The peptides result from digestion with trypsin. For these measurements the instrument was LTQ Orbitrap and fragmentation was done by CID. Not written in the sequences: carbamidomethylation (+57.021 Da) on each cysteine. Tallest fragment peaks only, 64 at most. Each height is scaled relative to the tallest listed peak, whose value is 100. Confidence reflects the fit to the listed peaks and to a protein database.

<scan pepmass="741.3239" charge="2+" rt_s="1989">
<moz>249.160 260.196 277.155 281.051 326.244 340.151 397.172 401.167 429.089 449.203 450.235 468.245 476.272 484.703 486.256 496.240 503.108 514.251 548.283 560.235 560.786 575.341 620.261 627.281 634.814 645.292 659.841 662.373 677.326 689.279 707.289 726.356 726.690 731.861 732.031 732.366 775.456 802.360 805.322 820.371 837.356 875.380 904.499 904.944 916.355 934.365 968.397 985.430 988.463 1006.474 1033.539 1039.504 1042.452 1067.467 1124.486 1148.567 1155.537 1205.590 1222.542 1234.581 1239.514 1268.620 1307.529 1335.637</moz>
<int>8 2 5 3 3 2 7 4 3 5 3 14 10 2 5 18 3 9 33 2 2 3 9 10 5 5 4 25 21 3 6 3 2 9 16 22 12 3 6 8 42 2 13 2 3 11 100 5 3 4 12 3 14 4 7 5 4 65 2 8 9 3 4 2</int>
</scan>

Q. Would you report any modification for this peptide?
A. The answer is no.

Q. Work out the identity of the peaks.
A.
mz,ion
548.283,y4
677.326,y5
837.356,y6
968.397,y7
484.703,y7^2+
1067.467,y8
1124.486,y9
1239.514,y10
620.261,y10^2+
514.251,b5
645.292,b6
805.322,b7
934.365,b8
1307.529,b11
340.151,b3-H2O
397.172,b4-H2O
496.240,b5-H2O
627.281,b6-H2O
916.355,b8-H2O
486.256,a5

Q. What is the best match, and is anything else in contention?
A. EIDGVMCEPFER (very strong, 99%)

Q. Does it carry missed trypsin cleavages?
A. The peptide contains none.

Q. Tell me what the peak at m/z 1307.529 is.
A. m/z 1307.529 is identified as b11, representing the first 11 residues (EIDGVMCEPFE), charge 1+.

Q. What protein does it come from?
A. Large ribosomal subunit assembly factor BipA (typA, A0A6A9GV69), residues 394 to 405; the same sequence is also encoded elsewhere (other genes: 3).

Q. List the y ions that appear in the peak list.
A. y4, y5, y6, y7, y8, y9 and y10.